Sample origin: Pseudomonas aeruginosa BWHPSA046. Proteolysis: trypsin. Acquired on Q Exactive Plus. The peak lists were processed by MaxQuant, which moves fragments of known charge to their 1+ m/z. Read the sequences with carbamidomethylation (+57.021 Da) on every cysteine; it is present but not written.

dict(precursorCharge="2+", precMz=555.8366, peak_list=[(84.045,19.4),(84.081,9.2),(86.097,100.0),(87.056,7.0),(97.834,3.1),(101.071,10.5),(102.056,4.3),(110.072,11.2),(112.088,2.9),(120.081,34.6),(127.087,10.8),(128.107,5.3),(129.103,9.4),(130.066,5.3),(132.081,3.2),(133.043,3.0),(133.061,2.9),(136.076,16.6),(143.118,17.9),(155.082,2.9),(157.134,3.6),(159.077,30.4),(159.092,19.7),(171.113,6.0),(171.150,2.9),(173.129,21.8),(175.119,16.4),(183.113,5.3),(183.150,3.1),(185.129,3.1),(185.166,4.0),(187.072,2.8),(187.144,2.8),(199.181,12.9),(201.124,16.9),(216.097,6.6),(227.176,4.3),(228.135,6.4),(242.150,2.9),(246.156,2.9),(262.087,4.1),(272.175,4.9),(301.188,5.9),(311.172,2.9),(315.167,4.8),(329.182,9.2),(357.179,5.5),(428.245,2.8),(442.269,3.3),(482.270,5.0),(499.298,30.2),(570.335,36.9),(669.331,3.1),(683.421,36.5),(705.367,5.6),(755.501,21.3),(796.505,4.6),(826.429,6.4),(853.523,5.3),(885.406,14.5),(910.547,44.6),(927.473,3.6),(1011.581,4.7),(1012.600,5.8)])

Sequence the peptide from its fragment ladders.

Precursor (2+) at m/z 555.8366: neutral mass 1109.659 Da.

In the y series, reading runs from the C-terminus and begins at water plus a proton (19.018):
y1 175.119: +156.101 = R
y(n) 499.298: +324.179 = a gap, left open
y(n) 570.335: +71.037 = A
y(n) 683.421: +113.086 = L/I
y(n) 796.505: +113.084 = L/I
y(n) 853.523: +57.018 = G
y(n) 910.547: +57.024 = G
y(n) 1011.581: +101.034 = T
Interval from the last y ion to the full peptide (MH+): 99.08 = V

b series, read from the N-terminus, beginning at a proton (1.007):
b2 201.124: +200.117 = a gap, perhaps L/I + S, or T + V
b(n) 315.167: +114.043 = possibly N, or G + G
b(n) 428.245: +113.078 = L/I

Putting the steps together: VTGGLLA<324.179>R. This is not a full sequence. L is written for L/I.

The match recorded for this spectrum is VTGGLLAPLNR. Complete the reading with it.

324.179 = PLN (calculated 324.180)
Whole peptide: calculated 1109.656 Da, measured 1109.659.

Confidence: very high, 99%
Fragment annotation:
| m/z | ion |
|---|---|
| 86.097 | immonium L/I |
| 87.056 | immonium N |
| 112.088 | immonium R-17 |
| 143.118 | int. GL-28 |
| 157.134 | int. LA-28 |
| 159.077 | int. TG |
| 171.113 | int. GL |
| 173.129 | a2 |
| 175.119 | y1 |
| 183.113 | b2-18 |
| 185.129 | int. LA |
| 199.181 | int. LL-28 |
| 201.124 | b2 |
| 216.097 | int. TGG |
| 227.176 | int. LL |
| 228.135 | int. LN |
| 315.167 | b4 |
| 329.182 | int. TGGL |
| 428.245 | b5 |
| 482.270 | y4-17 |
| 499.298 | y4 |
| 570.335 | y5 |
| 683.421 | y6 |
| 796.505 | y7 |
| 853.523 | y8 |
| 910.547 | y9 |
| 1011.581 | y10 |